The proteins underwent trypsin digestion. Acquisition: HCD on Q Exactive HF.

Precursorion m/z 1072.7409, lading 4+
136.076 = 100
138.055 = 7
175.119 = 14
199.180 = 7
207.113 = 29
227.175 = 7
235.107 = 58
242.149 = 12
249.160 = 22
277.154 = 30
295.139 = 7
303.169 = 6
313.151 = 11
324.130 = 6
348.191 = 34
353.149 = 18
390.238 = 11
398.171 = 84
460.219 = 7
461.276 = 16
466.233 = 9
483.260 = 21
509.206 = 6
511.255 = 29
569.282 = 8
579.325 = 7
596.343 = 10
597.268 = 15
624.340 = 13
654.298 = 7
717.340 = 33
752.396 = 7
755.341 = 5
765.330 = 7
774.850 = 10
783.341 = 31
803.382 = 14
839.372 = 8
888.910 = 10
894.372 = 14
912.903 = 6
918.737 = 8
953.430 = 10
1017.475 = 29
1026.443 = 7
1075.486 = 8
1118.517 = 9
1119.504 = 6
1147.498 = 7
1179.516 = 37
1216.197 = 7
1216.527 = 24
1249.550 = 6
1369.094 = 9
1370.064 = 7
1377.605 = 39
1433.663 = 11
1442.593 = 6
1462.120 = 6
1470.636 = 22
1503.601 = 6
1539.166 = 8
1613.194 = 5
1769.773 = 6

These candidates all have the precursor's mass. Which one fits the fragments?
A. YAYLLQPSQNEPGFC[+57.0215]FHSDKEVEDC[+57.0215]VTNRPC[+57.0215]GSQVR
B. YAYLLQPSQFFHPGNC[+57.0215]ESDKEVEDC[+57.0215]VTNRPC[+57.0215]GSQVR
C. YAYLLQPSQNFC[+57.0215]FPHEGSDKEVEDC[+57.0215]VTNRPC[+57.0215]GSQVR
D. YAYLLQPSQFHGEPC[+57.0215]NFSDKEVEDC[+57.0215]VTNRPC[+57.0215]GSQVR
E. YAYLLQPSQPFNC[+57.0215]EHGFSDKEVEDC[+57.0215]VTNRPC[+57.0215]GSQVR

D; YAYLLQPSQFHGEPC[+57.0215]NFSDKEVEDC[+57.0215]VTNRPC[+57.0215]GSQVR.

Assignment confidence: 99%
Peaks accounted for: 136.076 -> immonium Y, 398.171 -> b3, 235.107 -> b2, 1377.605 -> y23(2+), 1179.516 -> y30(3+), 348.191 -> int(AYL), 717.340 -> y12(2+), 277.154 -> int(YL), 511.255 -> b4, 207.113 -> a2, 1017.475 -> y17(2+), 1470.636 -> y25(2+), 249.160 -> int(YL-CO), 483.260 -> a4, 461.276 -> int(AYLL), 803.382 -> y7, 175.119 -> y1, 624.340 -> b5, 242.149 -> int(LQ), 313.151 -> int(QPS), 390.238 -> int(YLL), 1433.663 -> y12, 774.850 -> y13(2+), 596.343 -> a5, 953.430 -> b16(2+), 888.910 -> y15(2+), 1118.517 -> y19(2+), 1369.094 -> y23-NH3(2+), 1539.166 -> y26(2+), 918.737 -> y23(3+), 839.372 -> y14(2+), 460.219 -> int(PSQF), 1026.443 -> y26(3+), 654.298 -> int(PSQFHG), 295.139 -> int(QPS-H2O), 752.396 -> b6, 227.175 -> int(LL), 199.180 -> int(LL-CO), 324.130 -> int(HGE), 1462.120 -> y25-NH3(2+)